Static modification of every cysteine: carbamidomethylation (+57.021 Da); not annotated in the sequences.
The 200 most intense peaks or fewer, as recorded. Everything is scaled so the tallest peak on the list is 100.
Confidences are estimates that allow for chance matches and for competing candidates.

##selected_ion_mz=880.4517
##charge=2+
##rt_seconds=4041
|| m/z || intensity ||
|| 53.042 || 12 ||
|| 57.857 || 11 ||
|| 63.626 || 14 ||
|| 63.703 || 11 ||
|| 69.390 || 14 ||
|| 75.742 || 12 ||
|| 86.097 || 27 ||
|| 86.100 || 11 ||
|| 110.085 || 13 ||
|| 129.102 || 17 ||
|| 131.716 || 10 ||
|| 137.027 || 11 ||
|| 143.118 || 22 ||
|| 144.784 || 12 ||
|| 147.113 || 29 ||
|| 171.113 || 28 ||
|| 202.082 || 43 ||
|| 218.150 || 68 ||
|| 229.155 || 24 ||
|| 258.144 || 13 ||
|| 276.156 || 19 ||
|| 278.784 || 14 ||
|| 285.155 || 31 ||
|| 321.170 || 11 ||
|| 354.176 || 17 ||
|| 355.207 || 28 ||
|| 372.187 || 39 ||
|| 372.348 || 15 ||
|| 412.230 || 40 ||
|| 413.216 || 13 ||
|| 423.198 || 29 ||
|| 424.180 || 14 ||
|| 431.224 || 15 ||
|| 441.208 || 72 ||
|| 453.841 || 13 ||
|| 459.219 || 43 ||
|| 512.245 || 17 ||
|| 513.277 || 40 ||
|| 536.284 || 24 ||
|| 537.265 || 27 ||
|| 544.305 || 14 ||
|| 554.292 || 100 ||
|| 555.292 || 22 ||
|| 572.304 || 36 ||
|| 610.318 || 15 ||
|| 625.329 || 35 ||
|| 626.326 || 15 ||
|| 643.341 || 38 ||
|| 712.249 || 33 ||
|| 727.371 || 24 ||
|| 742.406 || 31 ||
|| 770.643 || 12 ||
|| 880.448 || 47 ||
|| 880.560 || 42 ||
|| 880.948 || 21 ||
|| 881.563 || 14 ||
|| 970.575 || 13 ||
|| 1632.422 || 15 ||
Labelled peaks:
m/z 147.113: y1
m/z 218.150: y2
m/z 355.207: y3
m/z 412.230: y4
m/z 513.277: y5
m/z 727.371: y7
m/z 171.113: b2
m/z 285.155: b3
m/z 372.187: b4
m/z 459.219: b5
m/z 572.304: b6
m/z 643.341: b7
m/z 742.406: b8
m/z 129.102: y1-18
m/z 354.176: b4-18
m/z 441.208: b5-18
m/z 554.292: b6-18
m/z 625.329: b7-18
m/z 143.118: a2
m/z 431.224: a5
m/z 544.305: a6
m/z 880.448: precursor^2
m/z 202.082: NS internal
m/z 258.144: VTG internal
m/z 86.097: imm(L/I)
m/z 555.292: b6-18 isotope
m/z 880.948: precursor^2 isotope
Rank 1: GINSSIAVYQDVTGHAK
ID confidence: 99%
Formula: C76H122N22O26
Calculated mass: 1758.8901 Da
Error: -0.7 ppm
Matched intensity: 65%
Bond coverage: 13 of 16
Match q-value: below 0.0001
Organism: Cryptococcus neoformans
Neutral mass: 1758.889 Da

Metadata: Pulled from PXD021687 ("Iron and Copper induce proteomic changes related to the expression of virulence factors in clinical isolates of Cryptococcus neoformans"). Organism of origin: Cryptococcus neoformans VNI. Sample details: strain: clinical isolate 2807 (VNI); material: cytoplasmic protein extract of yeast cells; medium: minimal medium. Proteolysis: trypsin. Data acquired on Q Exactive HF.